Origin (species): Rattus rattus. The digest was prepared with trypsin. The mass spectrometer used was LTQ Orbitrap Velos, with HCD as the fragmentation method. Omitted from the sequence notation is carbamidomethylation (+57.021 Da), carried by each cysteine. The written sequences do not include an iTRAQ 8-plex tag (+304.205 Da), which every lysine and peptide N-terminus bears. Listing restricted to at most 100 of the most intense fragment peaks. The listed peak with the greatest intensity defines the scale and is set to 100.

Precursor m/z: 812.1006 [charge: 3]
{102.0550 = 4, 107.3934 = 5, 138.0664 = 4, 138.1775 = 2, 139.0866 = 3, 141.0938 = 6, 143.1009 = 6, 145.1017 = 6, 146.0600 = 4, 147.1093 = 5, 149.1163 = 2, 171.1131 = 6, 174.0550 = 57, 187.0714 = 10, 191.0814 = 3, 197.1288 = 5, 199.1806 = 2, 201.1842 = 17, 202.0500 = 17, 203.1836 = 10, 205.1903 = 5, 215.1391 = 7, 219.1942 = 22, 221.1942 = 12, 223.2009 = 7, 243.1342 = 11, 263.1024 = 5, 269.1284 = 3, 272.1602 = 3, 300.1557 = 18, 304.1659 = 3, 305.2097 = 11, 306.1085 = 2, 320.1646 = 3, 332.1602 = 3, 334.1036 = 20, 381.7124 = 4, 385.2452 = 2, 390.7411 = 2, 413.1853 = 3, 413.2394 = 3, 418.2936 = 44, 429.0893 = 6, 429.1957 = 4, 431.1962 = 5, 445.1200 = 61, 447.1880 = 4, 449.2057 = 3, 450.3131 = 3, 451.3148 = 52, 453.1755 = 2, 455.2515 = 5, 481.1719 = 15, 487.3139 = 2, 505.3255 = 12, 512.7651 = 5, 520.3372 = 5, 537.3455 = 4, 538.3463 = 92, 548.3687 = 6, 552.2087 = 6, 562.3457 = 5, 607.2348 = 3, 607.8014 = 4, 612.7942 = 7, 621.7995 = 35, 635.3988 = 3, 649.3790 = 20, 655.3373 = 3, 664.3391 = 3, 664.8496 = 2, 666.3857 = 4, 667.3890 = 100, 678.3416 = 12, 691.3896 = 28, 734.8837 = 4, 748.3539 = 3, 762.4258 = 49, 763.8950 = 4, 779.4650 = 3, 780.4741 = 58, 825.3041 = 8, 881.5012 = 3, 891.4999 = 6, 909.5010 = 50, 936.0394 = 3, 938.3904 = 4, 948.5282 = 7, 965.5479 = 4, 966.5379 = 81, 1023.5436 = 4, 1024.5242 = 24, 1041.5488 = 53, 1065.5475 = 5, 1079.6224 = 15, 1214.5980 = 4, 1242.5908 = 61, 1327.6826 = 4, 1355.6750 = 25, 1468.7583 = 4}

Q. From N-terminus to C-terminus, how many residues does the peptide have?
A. Peptide length = 16 residues.

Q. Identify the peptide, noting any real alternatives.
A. LSGEAFDW[+31.9898]LLGEIESK
Confidence: 90%

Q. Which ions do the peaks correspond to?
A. immonium E = 102.0550, int(LG) = 171.1131, int(GE) = 187.0714, int(EI-CO) = 215.1391, int(EI) = 243.1342, int(FD) = 263.1024, int(LGE) = 300.1557, int(W[+31.9898]L-CO) = 304.1659, tag ion = 305.2097, int(DW[+31.9898]-CO) = 306.1085, int(W[+31.9898]L) = 332.1602, int(DW[+31.9898]) = 334.1036, y4^2+ = 390.7411, int(LLGE) = 413.2394, b1 = 418.2936, int(GEIE) = 429.1957, int(DW[+31.9898]L) = 447.1880, y1 = 451.3148, int(FDW[+31.9898]) = 481.1719, b2-H2O = 487.3139, b2 = 505.3255, y2-H2O = 520.3372, y2 = 538.3463, int(AFDW[+31.9898]) = 552.2087, b3 = 562.3457, y3-H2O = 649.3790, y3 = 667.3890, b4 = 691.3896, b5 = 762.4258, y4 = 780.4741, a6 = 881.5012, b6 = 909.5010, y6-H2O = 948.5282, y6 = 966.5379, b7 = 1024.5242, y7 = 1079.6224, a8 = 1214.5980, b8 = 1242.5908, a9 = 1327.6826, b9 = 1355.6750, b10 = 1468.7583

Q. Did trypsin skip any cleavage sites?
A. No.

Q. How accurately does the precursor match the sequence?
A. We calculate m/z 812.1036, so the error is -3.7 ppm.

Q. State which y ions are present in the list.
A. y1, y2, y3, y4, y6 and y7.